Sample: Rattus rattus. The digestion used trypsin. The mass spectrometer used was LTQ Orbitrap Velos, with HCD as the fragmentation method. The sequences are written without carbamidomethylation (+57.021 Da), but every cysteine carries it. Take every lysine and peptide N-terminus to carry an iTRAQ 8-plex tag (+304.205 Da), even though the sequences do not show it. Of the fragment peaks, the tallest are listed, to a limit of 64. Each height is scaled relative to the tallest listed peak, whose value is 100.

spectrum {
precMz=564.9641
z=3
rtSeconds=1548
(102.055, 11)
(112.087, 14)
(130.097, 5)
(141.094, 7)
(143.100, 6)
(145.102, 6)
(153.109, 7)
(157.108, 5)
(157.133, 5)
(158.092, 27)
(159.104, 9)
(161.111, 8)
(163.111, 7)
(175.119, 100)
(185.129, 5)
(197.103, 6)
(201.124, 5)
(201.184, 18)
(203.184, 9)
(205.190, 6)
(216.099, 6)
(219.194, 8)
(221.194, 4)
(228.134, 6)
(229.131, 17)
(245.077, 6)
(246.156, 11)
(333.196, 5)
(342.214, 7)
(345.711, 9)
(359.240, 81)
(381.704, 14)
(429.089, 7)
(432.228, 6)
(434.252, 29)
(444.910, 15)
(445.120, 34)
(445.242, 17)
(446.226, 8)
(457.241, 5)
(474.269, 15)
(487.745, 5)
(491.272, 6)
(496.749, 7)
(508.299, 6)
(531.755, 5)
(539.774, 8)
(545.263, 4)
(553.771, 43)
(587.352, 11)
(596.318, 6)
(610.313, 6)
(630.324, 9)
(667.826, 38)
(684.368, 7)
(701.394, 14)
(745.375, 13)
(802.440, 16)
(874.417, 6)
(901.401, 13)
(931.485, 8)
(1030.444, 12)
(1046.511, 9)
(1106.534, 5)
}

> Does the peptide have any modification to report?
The answer is no.

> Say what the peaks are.
175.119 y1+ +R; 246.156 y2+ +A; 359.240 y3+ +L; 474.269 y4+ +D; 587.352 y5+ +L; 701.394 y6+ +N; 802.440 y7+ +T; 931.485 y8+ +E; 1046.511 y9+ +D; 630.324 y11++ +GR; 434.252 b1+ +E; 491.272 b2+ +G; 381.704 b4++ +RD; 446.226 b5++ +E; 496.749 b6++ +T; 1106.534 b7+ +N; 553.771 b7++; 610.313 b8++ +L; 667.826 b9++ +D; 157.108 y1-H2O+; 158.092 y1-NH3+; 229.131 y2-NH3+; 342.214 y3-NH3+; 457.241 y4-NH3+; 684.368 y6-NH3+; 745.375 b4-NH3+; 874.417 b5-NH3+; 487.745 b6-H2O++; 545.263 b7-NH3++; 157.133 int LA-CO; 185.129 int LA; 216.099 int TN; 228.134 int NL; 245.077 int DE; 102.055 imm(E); 112.087 imm(R-NH3)

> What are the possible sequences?
EGRDETNLDLAR
Certainty: secure, 99%
Next best: -

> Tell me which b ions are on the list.
b1, b2, b4, b5, b6, b7, b8 and b9.

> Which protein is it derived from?
DNA repair endonuclease XPF (Ercc4, D3ZT95, Rattus norvegicus), residues 648 to 659; number of other genes with the same peptide: 2.

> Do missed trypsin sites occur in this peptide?
1 altogether: after R3.

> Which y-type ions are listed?
y1, y2, y3, y4, y5, y6, y7, y8, y9 and y11.